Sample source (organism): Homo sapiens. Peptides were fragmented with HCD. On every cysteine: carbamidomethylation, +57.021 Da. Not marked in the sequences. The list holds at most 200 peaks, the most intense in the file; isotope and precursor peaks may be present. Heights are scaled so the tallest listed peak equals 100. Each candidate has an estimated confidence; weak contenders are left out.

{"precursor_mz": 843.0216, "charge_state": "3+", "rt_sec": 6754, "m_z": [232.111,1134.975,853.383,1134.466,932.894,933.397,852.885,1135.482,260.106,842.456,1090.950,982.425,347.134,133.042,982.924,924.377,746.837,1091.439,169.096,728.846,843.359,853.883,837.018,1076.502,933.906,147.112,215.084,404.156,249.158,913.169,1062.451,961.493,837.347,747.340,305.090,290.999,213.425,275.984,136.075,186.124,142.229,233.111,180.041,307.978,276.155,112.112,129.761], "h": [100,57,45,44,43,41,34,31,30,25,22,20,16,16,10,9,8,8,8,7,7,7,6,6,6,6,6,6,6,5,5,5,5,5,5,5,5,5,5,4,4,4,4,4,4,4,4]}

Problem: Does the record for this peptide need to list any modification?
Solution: None to report.

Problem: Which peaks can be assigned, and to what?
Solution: y_1 +K 147.112; y_2 +E 276.155; y_9 961.493; y_10 +D 1076.502; y_14^2 746.837; y_16^2 +PD 852.885; y_17^2 +C 932.894; y_18^2 +V 982.425; y_19^2 +C 1062.451; y_20^2 +G 1090.950; y_21^2 +S 1134.466; b_2 +CV 260.106; b_3 +S 347.134; b_4 +G 404.156; y_17-NH3^2 924.377; a_1 133.042; a_2 232.111; parent-H2O^3 837.018; internal-SGC 305.090; y_14^2 iso1 747.340; parent-H2O^3 iso1 837.347; y_16^2 iso1 853.383; y_16^2 iso2 853.883; y_17^2 iso1 933.397; y_17^2 iso2 933.906; y_18^2 iso1 982.924; y_21^2 iso1 1134.975; y_21^2 iso2 1135.482

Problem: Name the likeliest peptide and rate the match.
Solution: CVSGCVCPDGLMDDGRGGCVVEK - 0.99

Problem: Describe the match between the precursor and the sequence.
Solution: A theoretical m/z of 843.0216 puts the error at 0.0 ppm.

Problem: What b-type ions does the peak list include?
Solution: b2, b3 and b4.

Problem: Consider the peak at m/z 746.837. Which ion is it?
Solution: Peak m/z 746.837 -> y_14^2: the last 14 residues (GLMDDGRGGCVVEK), charge 2+.

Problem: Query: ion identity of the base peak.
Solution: m/z 232.111, ion a_2, the first 2 residues (CV), charge 1+, minus CO.